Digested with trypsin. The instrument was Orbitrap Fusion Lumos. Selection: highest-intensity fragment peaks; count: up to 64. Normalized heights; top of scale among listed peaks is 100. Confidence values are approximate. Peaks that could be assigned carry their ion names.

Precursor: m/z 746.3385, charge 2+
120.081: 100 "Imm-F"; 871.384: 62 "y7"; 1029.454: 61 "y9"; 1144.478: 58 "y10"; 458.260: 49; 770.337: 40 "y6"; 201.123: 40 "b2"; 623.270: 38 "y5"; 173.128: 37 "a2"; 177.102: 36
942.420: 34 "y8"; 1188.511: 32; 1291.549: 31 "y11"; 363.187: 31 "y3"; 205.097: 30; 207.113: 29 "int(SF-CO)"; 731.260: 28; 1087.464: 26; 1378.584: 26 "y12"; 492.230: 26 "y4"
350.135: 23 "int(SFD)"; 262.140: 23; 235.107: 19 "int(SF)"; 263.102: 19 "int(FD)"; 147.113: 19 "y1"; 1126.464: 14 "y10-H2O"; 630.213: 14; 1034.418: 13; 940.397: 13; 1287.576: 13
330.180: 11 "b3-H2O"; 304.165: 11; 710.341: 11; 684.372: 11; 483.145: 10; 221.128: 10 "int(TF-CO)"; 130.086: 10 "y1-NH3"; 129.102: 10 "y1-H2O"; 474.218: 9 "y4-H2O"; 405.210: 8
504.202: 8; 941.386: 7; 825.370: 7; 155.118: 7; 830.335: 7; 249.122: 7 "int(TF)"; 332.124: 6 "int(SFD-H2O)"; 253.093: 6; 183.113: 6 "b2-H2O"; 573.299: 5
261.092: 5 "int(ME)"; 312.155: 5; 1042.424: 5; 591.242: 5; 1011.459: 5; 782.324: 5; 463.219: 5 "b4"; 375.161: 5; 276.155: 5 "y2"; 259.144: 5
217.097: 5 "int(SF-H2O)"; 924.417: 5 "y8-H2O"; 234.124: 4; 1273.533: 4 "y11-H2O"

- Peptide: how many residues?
  13 amino acid residues.

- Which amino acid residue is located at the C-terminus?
  Lysine [K].

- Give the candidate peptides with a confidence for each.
  LSFDSATFMESEK (99%)

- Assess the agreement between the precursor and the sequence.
  From the calculated m/z, 746.3372, an error of +1.7 ppm follows.